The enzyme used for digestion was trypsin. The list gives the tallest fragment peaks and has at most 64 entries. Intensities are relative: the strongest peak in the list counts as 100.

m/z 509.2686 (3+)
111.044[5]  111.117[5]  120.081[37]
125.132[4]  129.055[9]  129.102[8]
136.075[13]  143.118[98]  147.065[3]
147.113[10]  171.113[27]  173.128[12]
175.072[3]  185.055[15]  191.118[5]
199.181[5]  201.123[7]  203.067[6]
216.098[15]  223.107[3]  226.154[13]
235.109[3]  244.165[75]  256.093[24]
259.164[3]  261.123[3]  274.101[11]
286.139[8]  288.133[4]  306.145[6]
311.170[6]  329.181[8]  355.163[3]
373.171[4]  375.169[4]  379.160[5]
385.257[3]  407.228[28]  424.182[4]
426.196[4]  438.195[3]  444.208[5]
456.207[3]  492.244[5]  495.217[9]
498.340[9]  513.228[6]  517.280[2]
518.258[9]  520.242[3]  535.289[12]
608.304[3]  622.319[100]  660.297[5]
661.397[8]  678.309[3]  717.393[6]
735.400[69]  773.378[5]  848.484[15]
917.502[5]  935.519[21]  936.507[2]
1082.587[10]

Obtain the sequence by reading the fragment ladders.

Given a precursor m/z of 509.2686 and a charge of 3+, the neutral mass equals 1524.784 Da.

The y ions, taken from the C-terminus, build up from water plus a proton (19.018):
y1 147.113: +128.095 = K
y2 244.165: +97.052 = P
y3 407.228: +163.063 = Y
y4 535.289: +128.061 = Q
y5 622.319: +87.030 = S
y6 735.400: +113.081 = L/I
y7 848.484: +113.084 = L/I
y8 935.519: +87.035 = S
y9 1082.587: +147.068 = F
Between the last y ion and the whole peptide (MH+): 443.20 = unidentified residues

b series (read from the N-terminus; start 1.007, a proton):
b2 171.113: +170.106 = a gap (could be A + V, or G + L/I, in either order)
b3 286.139: +115.026 = D
b4 373.171: +87.032 = S
b5 444.208: +71.037 = A
b7 678.309: +234.101 = a gap (could be A + Y, or F + S, or H + P, in either order)

These singly charged ions give only part of the sequence: <gap 170.106>DSAFSLLSQYPK. L = Leu or Ile.

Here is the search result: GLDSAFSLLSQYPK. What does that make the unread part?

GL weighs 170.106, for the gap of 170.106.
Calculated mass 1524.782 Da; observed 1524.784 Da.

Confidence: firm, 99%
Peak assignments: 147.11 [y1], 244.17 [y2], 407.23 [y3], 535.29 [y4], 622.32 [y5], 735.40 [y6], 848.48 [y7], 935.52 [y8], 1082.59 [y9], 171.11 [b2], 286.14 [b3], 373.17 [b4], 444.21 [b5], 678.31 [b7], 129.10 [y1-H2O], 226.15 [y2-H2O], 517.28 [y4-H2O], 518.26 [y4-NH3], 717.39 [y6-H2O], 917.50 [y8-H2O], 355.16 [b4-H2O], 426.20 [b5-H2O], 660.30 [b7-H2O], 773.38 [b8-H2O], 143.12 [a2], 173.13 [SL-CO internal], 175.07 [DS-CO internal], 185.06 [DS-H2O internal], 201.12 [SL internal], 203.07 [DS internal], 216.10 [SQ internal], 235.11 [FS internal], 256.09 [DSA-H2O internal], 261.12 [YP internal], 274.10 [DSA internal], 288.13 [SAF-H2O internal], 306.15 [SAF internal], 311.17 [LSQ-H2O internal], 329.18 [LSQ internal], 379.16 [SQY internal], 492.24 [LSQY internal], 120.08 [immonium F], 136.08 [immonium Y]